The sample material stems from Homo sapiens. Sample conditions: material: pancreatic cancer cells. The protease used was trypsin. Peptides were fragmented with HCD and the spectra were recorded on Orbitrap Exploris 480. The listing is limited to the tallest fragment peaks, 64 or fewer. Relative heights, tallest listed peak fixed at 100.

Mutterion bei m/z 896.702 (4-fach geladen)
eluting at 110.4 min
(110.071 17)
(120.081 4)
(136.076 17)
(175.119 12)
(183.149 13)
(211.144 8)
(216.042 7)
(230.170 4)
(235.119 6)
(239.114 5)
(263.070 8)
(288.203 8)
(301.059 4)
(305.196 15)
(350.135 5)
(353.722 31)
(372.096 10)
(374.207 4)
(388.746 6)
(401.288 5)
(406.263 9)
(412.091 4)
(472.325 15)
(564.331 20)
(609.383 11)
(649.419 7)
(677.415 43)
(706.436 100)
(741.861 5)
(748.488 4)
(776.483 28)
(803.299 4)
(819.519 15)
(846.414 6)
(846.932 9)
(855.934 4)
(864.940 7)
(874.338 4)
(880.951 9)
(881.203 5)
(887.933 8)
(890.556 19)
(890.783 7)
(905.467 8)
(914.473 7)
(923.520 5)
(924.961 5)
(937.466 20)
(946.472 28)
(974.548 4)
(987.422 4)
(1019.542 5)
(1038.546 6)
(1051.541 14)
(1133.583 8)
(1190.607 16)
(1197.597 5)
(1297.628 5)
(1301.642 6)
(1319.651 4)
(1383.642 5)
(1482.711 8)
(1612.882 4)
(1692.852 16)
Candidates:
1. (+304.21)-TTGIVM(+15.99)DSGDGVTHTVPIYEGY(+79.97)ALPHAILR, confident, 99%
Molecular formula: C150[13C]7H249N38[15N]2O51PS | Calculated monoisotopic mass: 3582.7754 Da | Explained intensity: 87% | Bonds covered: 21 of 29 | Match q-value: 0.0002 | Precursor neutral mass: 3582.779 Da
Annotation:
(110.071 17) [immonium H]
(120.081 4) [?]
(136.076 17) [immonium Y]
(175.119 12) [y1+]
(183.149 13) [internal PI-CO]
(211.144 8) [internal PI]
(216.042 7) [immonium Y(ph)]
(230.170 4) [?]
(235.119 6) [internal PH]
(239.114 5) [internal TH]
(263.070 8) [internal M(+15.99)D]
(288.203 8) [y2+]
(301.059 4) [internal GY(+79.97)]
(305.196 15) [y5++]
(350.135 5) [internal YEG]
(353.722 31) [y6++]
(372.096 10) [internal GY(+79.97)A]
(374.207 4) [internal PIY]
(388.746 6) [?]
(401.288 5) [y3+]
(406.263 9) [b1+]
(412.091 4) [?]
(472.325 15) [y4+]
(564.331 20) [b3+]
(609.383 11) [y5+]
(649.419 7) [a4+]
(677.415 43) [b4+]
(706.436 100) [y6+]
(741.861 5) [y12++]
(748.488 4) [a5+]
(776.483 28) [b5+]
(803.299 4) [internal PIYEGY(+79.97)]
(819.519 15) [y7+]
(846.414 6) [b14++]
(846.932 9) [y14++]
(855.934 4) [?]
(864.940 7) [?]
(874.338 4) [?]
(880.951 9) [?]
(881.203 5) [?]
(887.933 8) [b15-H2O++]
(890.556 19) [y8+]
(890.783 7) [?]
(905.467 8) [?]
(914.473 7) [?]
(923.520 5) [b6+]
(924.961 5) [?]
(937.466 20) [b16-H2O++]
(946.472 28) [b16++]
(974.548 4) [b7-CH4SO+]
(987.422 4) [?]
(1019.542 5) [?]
(1038.546 6) [b7+]
(1051.541 14) [b18++]
(1133.583 8) [y9+]
(1190.607 16) [y10+]
(1197.597 5) [b20++]
(1297.628 5) [b10+]
(1301.642 6) [y11-H2O+]
(1319.651 4) [y11+]
(1383.642 5) [?]
(1482.711 8) [y12+]
(1612.882 4) [?]
(1692.852 16) [y14+]